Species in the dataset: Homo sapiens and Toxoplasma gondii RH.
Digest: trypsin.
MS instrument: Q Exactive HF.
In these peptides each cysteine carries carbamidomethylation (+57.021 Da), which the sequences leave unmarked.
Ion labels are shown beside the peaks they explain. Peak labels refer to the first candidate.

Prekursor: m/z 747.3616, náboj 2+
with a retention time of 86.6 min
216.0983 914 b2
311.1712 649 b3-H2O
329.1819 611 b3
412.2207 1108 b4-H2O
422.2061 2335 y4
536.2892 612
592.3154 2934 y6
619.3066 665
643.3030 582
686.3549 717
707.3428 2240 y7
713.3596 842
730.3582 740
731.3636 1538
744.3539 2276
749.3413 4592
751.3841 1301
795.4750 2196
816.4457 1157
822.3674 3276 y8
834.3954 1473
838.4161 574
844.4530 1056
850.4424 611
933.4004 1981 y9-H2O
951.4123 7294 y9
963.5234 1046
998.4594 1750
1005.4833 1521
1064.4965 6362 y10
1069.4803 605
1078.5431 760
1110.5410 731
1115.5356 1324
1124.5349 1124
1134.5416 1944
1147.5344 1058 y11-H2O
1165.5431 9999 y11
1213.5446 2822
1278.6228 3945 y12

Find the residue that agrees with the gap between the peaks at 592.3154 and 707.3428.
Delta = 115.0274; match: aspartate (D) (residue mass 115.0269).

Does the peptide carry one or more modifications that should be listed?
None.

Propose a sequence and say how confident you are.
NTLTIEDDGIGMSK
Conf.: confident
Competing matches: none close